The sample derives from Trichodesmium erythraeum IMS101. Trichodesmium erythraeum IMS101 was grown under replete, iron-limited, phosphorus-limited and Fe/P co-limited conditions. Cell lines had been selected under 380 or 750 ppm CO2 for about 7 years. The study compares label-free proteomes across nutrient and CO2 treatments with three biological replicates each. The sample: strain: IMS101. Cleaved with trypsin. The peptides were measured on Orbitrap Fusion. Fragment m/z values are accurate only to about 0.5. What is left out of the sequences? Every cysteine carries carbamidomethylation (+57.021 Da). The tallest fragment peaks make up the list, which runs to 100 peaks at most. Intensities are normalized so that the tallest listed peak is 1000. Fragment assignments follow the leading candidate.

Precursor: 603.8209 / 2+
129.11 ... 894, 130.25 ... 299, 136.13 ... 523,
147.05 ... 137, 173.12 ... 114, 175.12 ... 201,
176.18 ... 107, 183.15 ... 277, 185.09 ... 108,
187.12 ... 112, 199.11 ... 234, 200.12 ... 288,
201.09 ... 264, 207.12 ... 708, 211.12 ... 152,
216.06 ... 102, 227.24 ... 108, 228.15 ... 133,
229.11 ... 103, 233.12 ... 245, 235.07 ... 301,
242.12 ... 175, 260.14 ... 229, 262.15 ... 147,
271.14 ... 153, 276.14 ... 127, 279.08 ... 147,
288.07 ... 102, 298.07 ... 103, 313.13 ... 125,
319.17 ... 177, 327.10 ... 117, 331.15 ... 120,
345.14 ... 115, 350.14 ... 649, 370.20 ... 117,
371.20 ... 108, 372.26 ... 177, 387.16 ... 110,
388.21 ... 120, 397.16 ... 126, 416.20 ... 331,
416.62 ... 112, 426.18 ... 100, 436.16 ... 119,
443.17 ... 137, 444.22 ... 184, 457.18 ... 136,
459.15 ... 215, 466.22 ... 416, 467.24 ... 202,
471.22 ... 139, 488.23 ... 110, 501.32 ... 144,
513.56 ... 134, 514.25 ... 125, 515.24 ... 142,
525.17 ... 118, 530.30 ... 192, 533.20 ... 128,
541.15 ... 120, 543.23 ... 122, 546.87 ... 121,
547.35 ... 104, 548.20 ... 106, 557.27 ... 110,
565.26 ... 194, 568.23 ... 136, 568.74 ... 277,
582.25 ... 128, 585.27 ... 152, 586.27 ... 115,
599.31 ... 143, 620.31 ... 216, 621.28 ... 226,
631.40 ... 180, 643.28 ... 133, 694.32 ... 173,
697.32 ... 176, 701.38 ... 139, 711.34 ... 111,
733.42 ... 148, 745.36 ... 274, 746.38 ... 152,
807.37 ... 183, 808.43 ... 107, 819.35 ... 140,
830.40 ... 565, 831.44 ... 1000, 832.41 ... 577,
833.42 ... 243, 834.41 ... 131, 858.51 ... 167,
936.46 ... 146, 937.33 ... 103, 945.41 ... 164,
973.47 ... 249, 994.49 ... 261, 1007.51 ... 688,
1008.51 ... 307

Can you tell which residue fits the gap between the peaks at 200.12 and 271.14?
The residue matching the gap of 71.02 is alanine (A), residue mass 71.04.

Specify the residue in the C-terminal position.
Lysine (K)

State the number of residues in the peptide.
The peptide has 11 residues.

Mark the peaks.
[(129.11, "y1-H2O"), (147.05, "y1"), (183.15, "b2-NH3"), (200.12, "b2"), (262.15, "y2"), (271.14, "b3"), (319.17, "y3"), (372.26, "a4"), (466.22, "y4"), (565.26, "y5"), (694.32, "y6"), (807.37, "y7"), (808.43, "y7 iso1"), (936.46, "y8"), (937.33, "y8 iso1"), (945.41, "b9"), (1007.51, "y9"), (1008.51, "y9 iso1")]

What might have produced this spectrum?
AKAELEVFGDK, probability 0.99

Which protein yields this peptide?
dimethylallyltranstransferase (Tery_4173, Q10X45), residues 290 to 300.

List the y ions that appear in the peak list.
y1, y2, y3, y4, y5, y6, y7, y8 and y9.

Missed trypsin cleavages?
Total missed: 1 (after K2).